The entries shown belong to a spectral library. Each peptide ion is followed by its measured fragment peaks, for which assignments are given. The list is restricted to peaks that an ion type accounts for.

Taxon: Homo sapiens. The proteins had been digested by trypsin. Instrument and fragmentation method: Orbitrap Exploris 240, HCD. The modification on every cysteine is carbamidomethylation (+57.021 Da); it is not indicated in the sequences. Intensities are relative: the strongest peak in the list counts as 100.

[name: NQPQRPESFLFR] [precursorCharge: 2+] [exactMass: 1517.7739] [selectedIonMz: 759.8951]
158.09  10.5 y1-NH3+
175.12  92.3 y1+
226.08  26.6 b2-NH3+
226.12  14.1 internal QP
243.11  37.3 b2+
305.16  15.2 y2-NH3+
322.19  5.9 y2+
418.25  6.4 y3-NH3+
517.77  5.7 y8-NH3++
534.25  6.2 b9-NH3++
624.32  18.9 b5+
630.33  46.2 y10-NH3++
638.84  28.6 y10++
669.37  24.1 y5+
702.87  7.9 y11++
750.89  18.8 precursor-H2O++
751.38  100.0 precursor-NH3++
850.41  28.2 b7+
895.47  78.4 y7+
1034.54  10.9 y8-NH3+
1056.53  6.3 a9+
1084.51  12.3 b9+
1169.60  9.5 a10+
1197.60  21.9 b10+
1259.65  77.3 y10-NH3+
1316.67  27.2 a11+
1344.67  30.6 b11+
Conf.: 99%

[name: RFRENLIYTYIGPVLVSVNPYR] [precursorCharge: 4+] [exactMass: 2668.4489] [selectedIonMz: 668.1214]
254.15  8.8 internal GPV
357.18  8.6 internal ENL
435.24  19.3 y3+
549.27  13.7 y4+
597.33  14.8 b9++
648.34  21.2 y5+
678.86  48.0 b10++
735.38  100.0 y6+
763.91  87.7 b12++
812.43  14.1 b13++
834.44  64.9 y7+
838.45  9.2 y21+++
861.97  53.7 b14++
918.51  11.2 b15++
919.00  21.3 y16-NH3++
947.53  15.4 y8+
948.53  16.7 y8+ isotope
1003.06  11.4 b17-NH3++
Conf.: 99%